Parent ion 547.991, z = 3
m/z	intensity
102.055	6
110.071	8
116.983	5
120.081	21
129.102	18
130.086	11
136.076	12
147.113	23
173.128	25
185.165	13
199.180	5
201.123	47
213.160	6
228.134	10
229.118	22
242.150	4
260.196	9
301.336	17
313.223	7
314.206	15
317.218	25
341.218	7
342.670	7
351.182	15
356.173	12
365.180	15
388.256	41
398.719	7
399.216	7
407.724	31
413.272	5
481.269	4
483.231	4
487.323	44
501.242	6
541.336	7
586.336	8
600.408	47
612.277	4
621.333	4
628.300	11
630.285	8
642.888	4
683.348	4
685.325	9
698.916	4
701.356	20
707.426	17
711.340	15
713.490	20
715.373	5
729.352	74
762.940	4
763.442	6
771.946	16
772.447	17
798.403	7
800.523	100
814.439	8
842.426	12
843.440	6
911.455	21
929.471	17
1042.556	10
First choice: VEERNTISLLVAGLK
Reliability: very strong
Modified residues: none
Monoisotopic mass: 1640.9461 Da
Share of listed intensity explained: 73%
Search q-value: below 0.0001
From protein: Cytoplasmic dynein 1 heavy chain 1 (Dync1h1, Q9JHU4)
Residues: 793-807
Protein's organism: Mus musculus
Precursor neutral mass: 1640.951 Da
Order not fixed by the main ion series: E3-N5
What each peak is: 147.113 is y1, 260.196 is y2, 317.218 is y3, 388.256 is y4, 487.323 is y5, 600.408 is y6, 713.490 is y7, 800.523 is y8, 707.426 is y13²⁺, 771.946 is y14²⁺, 229.118 is b2, 628.300 is b5, 729.352 is b6, 365.180 is b6²⁺, 929.471 is b8, 1042.556 is b9, 129.102 is y1-H2O, 130.086 is y1-NH3, 698.916 is y13-NH3²⁺, 762.940 is y14-H2O²⁺, 711.340 is b6-H2O, 356.173 is b6-H2O²⁺, 911.455 is b8-H2O, 201.123 is a2, 701.356 is a6, 185.165 is internal-LV-CO, 213.160 is internal-LV, 228.134 is internal-VAG, 242.150 is internal-AGL, 314.206 is internal-ISL, 341.218 is internal-LVAG, 501.242 is internal-ERNT, 102.055 is Imm-E, 763.442 is y14-H2O²⁺ 13C, 772.447 is y14²⁺ 13C

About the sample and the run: The sample is from Mus musculus. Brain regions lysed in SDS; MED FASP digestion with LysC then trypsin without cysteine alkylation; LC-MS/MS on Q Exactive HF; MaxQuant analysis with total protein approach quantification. Recorded for this sample: strain: C57BL/10J; extract: SDS lysate, MED FASP LysC and trypsin digest. The peptides come from proteins digested with trypsin. How were the spectra acquired? On Q Exactive HF, using HCD.